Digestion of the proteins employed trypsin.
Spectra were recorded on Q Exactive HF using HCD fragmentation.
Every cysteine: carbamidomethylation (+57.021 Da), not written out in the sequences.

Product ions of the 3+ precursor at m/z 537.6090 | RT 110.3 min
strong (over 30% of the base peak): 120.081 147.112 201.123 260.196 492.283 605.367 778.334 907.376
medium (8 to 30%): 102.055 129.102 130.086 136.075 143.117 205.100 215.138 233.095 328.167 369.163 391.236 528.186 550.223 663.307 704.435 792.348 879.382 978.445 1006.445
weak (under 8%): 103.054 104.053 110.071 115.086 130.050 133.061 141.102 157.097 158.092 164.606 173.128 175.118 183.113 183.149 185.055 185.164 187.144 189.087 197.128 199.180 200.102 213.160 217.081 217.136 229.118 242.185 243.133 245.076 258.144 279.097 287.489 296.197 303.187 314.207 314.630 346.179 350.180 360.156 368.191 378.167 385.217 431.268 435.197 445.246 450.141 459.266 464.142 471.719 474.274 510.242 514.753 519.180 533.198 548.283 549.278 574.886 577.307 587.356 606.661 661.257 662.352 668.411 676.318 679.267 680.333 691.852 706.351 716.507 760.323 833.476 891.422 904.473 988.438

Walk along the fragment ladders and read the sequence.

Precursor neutral mass is 1609.805 Da (m/z 537.6090, charge state 3+).

y series, reading in from the C-terminus, initial value water plus a proton (19.018):
y1 147.112: +128.094 = K
y2 260.196: +113.084 = L/I
y3 391.236: +131.040 = M
y4 492.283: +101.047 = T
y5 605.367: +113.084 = L/I
y6 704.435: +99.068 = V
y7 833.476: +129.041 = E
From the last y ion to the intact peptide (MH+): 777.34 = a stretch that the mass alone does not identify

b ladder from the N-terminus, baseline proton = 1.007:
b2 229.118: +228.111 = a gap that fits D + L/I, or E + V, or M + P (order open)
b3 385.217: +156.099 = R
b4 548.283: +163.066 = Y
b5 663.307: +115.024 = D
b6 778.334: +115.027 = D
b7 907.376: +129.042 = E
b8 1006.445: +99.069 = V

So far the sequence reads [228.111 Da]RYDDEVLTMLK, with masses in place of the unread parts. L = Leu or Ile.

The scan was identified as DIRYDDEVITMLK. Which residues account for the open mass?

228.111: DI, 228.111 by calculation
Peptide mass: 1609.802 Da (calculated).

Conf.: firm, 99%
Fragment annotation:
  102.055 imm(E)
  104.053 imm(M)
  129.102 y1-H2O
  130.086 y1-NH3
  136.075 imm(Y)
  147.112 y1
  185.164 int(VI-CO)
  187.144 int(IT-CO)
  197.128 int(IT-H2O)
  201.123 a2
  205.100 int(TM-CO)
  213.160 int(VI)
  215.138 int(IT)
  217.081 int(DE-CO)
  229.118 b2
  233.095 int(TM)
  242.185 y2-H2O
  245.076 int(DE)
  260.196 y2
  279.097 int(YD)
  296.197 int(VIT-H2O)
  303.187 y5++
  314.207 int(VIT)
  328.167 int(ITM-H2O)
  346.179 int(ITM)
  368.191 b3-NH3
  385.217 b3
  391.236 y3
  435.197 int(RYD)
  445.246 int(VITM)
  459.266 int(ITML)
  474.274 y4-H2O
  492.283 y4
  548.283 b4
  550.223 int(RYDD)
  587.356 y5-H2O
  605.367 y5
  663.307 b5
  691.852 y11++
  704.435 y6
  760.323 b6-H2O
  778.334 b6
  833.476 y7
  879.382 a7
  907.376 b7
  978.445 a8
  988.438 b8-H2O
  1006.445 b8